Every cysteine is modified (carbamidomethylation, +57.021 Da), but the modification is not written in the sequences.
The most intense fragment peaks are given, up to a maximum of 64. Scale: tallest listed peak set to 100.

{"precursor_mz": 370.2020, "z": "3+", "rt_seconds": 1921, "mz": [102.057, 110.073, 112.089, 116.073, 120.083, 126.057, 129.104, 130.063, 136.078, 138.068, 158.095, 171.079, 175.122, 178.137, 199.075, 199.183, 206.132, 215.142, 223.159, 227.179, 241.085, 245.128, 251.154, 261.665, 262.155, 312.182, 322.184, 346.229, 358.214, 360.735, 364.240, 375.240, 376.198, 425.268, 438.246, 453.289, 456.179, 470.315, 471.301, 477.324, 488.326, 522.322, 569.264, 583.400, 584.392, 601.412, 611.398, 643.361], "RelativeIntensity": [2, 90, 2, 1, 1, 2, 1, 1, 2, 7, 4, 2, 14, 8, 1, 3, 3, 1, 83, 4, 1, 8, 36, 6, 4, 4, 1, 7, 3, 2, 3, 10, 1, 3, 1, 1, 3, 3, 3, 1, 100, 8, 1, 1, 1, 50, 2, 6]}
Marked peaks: {"immonium E": 102.057, "immonium H": 110.073, "immonium R-NH3": 112.089, "y1-NH3+": 158.095, "y1+": 175.122, "b2-NH3+": 199.075, "y4++": 261.665, "y2+": 312.182, "y3+": 425.268, "y7-H2O++": 438.246, "b4-H2O+": 456.179, "y4+": 522.322, "b5-H2O+": 569.264}
Potential peptides:
1. QSEELPLHR	99%
Mods: none; Backbone bonds with an ion: 4 of 8; Residues whose order the peaks leave open: Q1-L5

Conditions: The sample: material: bacterial cells; medium: meat simulation medium; time: exponential growth phase. The protease used was trypsin. Fragmentation was carried out by HCD, with Q Exactive HF-X as the instrument.